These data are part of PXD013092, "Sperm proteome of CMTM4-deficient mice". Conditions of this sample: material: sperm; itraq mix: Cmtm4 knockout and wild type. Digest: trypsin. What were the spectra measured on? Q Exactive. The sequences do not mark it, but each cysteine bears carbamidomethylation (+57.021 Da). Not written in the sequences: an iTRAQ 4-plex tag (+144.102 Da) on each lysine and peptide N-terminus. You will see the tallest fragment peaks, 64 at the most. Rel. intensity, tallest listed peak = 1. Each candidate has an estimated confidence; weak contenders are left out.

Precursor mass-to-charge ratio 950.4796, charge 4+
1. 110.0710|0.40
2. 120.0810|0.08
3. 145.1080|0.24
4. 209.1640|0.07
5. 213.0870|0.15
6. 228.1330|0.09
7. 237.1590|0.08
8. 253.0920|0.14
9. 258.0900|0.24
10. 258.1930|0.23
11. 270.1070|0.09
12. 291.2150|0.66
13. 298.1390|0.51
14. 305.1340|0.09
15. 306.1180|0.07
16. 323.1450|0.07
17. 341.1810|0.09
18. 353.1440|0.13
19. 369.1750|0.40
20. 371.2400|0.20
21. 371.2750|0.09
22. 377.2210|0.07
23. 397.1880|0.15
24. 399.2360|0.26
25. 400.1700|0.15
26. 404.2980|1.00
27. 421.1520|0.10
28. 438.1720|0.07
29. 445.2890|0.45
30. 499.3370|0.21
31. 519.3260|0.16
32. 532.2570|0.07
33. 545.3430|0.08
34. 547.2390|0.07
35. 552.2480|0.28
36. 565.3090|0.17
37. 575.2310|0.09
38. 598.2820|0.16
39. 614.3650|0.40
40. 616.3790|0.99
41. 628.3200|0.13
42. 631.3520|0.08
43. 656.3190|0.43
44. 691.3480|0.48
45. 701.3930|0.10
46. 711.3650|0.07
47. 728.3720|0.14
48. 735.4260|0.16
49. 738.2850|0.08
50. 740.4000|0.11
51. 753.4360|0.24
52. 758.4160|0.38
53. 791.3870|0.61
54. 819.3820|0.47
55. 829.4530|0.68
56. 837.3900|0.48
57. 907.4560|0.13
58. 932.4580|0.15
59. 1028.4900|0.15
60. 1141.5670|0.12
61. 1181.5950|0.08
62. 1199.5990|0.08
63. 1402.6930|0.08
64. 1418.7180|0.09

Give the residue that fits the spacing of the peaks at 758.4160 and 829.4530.
Here the gap is 71.0370, a match for alanine (A) with its residue mass of 71.0371.

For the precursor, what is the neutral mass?
3797.889 Da, which is the difference m/z − 1.00728 multiplied by 4.

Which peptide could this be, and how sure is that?
1. LLQDSGAPDGTLNIIHGQHDAVNFICDHPDIK | firm

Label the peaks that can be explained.
- 404.2980: y2
- 616.3790: y4
- 829.4530: b7
- 291.2150: y1
- 110.0710: H immonium
- 614.3650: b4
- 758.4160: b6
- 145.1080: whole tag
- 753.4360: y5
- 258.1930: b1
- 499.3370: b3
- 598.2820: internal PDGTLN
- 519.3260: y3
- 735.4260: y5-H2O
- 213.0870: internal PD
- 1028.4900: y7
- 253.0920: internal HD
- 1141.5670: y8
- 740.4000: b6-H2O
- 701.3930: b5
- 371.2750: b2
- 270.1070: internal PDG
- 228.1330: internal LN
- 120.0810: F immonium
- 1181.5950: b11-H2O
- 1402.6930: y10
- 1199.5990: b11
- 377.2210: y5^2+
- 438.1720: internal GQHD
- 323.1450: internal HGQ